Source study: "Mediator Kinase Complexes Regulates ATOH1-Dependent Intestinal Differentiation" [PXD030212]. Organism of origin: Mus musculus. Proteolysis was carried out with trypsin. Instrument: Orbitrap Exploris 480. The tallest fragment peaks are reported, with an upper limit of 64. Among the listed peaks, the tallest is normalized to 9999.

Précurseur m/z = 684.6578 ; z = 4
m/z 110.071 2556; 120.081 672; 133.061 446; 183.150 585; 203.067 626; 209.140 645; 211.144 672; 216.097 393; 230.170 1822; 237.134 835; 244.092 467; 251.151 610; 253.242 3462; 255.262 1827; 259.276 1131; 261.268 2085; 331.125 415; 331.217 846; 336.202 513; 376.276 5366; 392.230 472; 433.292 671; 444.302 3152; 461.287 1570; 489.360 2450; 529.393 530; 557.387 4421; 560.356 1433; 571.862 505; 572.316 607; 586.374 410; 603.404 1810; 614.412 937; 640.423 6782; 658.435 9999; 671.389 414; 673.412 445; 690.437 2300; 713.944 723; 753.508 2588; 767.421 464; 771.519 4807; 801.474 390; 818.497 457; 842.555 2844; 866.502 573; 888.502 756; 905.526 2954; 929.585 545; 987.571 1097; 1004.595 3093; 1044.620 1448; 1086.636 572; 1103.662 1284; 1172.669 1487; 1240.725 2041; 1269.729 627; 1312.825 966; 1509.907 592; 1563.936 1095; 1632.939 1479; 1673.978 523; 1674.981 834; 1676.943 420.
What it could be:
1. [+229.1629]-TLITLASDQPLLHVVSQSNLK[+229.1629] (confidence 99%)
Chemical formula: C117[13C]8H213N29[15N]2O36
Theoretical neutral mass: 2734.5999 Da
Matched intensity: 83%
Organism: Mus musculus
Precursor neutral mass: 2734.602 Da
Labelled peaks:
m/z 110.071 2556 (immonium H); 120.081 672 (?); 133.061 446 (?); 183.150 585 (PL-CO internal); 203.067 626 (SD internal); 209.140 645 (HV-CO internal); 211.144 672 (PL internal); 216.097 393 (SQ internal); 230.170 1822 (whole tag); 237.134 835 (HV internal); 244.092 467 (DQ internal); 251.151 610 (LH internal); 253.242 3462 (?); 255.262 1827 (?); 259.276 1131 (?); 261.268 2085 (?); 331.125 415 (SDQ internal); 331.217 846 (b1); 336.202 513 (HVV internal); 376.276 5366 (y1); 392.230 472 (?); 433.292 671 (?); 444.302 3152 (b2); 461.287 1570 (PLLH internal); 489.360 2450 (y2); 529.393 530 (a3); 557.387 4421 (b3); 560.356 1433 (PLLHV internal); 571.862 505 (?); 572.316 607 (?); 586.374 410 (y3-NH3); 603.404 1810 (y3); 614.412 937 (?); 640.423 6782 (b4-H2O); 658.435 9999 (b4); 671.389 414 (?); 673.412 445 (y4-NH3); 690.437 2300 (y4); 713.944 723 (?); 753.508 2588 (b5-H2O); 767.421 464 (?); 771.519 4807 (b5); 801.474 390 (y5-NH3); 818.497 457 (y5); 842.555 2844 (b6); 866.502 573 (?); 888.502 756 (y6-NH3); 905.526 2954 (y6); 929.585 545 (b7); 987.571 1097 (y7-NH3); 1004.595 3093 (y7); 1044.620 1448 (b8); 1086.636 572 (y8-NH3); 1103.662 1284 (y8); 1172.669 1487 (b9); 1240.725 2041 (y9); 1269.729 627 (b10); 1312.825 966 (?); 1509.907 592 (?); 1563.936 1095 (y12); 1632.939 1479 (b13); 1673.978 523 (y13-H2O); 1674.981 834 (y13-NH3); 1676.943 420 (?).